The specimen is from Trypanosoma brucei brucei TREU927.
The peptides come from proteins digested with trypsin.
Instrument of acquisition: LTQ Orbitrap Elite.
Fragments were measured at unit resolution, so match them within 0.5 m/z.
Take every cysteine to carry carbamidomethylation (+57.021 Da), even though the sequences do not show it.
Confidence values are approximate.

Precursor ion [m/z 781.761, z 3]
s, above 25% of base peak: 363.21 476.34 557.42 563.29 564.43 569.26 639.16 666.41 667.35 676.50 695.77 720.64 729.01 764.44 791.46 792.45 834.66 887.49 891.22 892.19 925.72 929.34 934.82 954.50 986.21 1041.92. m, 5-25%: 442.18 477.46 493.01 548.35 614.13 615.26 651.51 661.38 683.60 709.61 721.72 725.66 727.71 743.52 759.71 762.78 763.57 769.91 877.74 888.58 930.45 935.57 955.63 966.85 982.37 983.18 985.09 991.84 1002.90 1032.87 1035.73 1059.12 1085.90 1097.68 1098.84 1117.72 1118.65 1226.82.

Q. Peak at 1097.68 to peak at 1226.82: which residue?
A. The gap is 129.14, which matches glutamate (E), residue mass 129.04.

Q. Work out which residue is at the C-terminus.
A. That is arginine (R).

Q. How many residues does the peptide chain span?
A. Residue count: 20.

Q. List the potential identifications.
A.
#1 LILPHVDVPIEYYDLSITSR, 0.99

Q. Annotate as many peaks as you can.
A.
y3	363.21
y4	476.34
y5	563.29
y6	676.50
y7	791.46
y8	954.50
y12²⁺	729.01
y18²⁺	1059.12
b8	887.49
b9²⁺	493.01
b10	1097.68
b11	1226.82
b11²⁺	614.13
b12²⁺	695.77
b14²⁺	834.66
b15²⁺	891.22
b16²⁺	934.82
b18²⁺	1041.92
b16-H2O²⁺	925.72
y4+i	477.46
y5+i	564.43
y7+i	792.45
b8+i	888.58
y8+i	955.63
b10+i	1098.84

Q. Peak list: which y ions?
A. y3, y4, y5, y6, y7, y8, y12 and y18.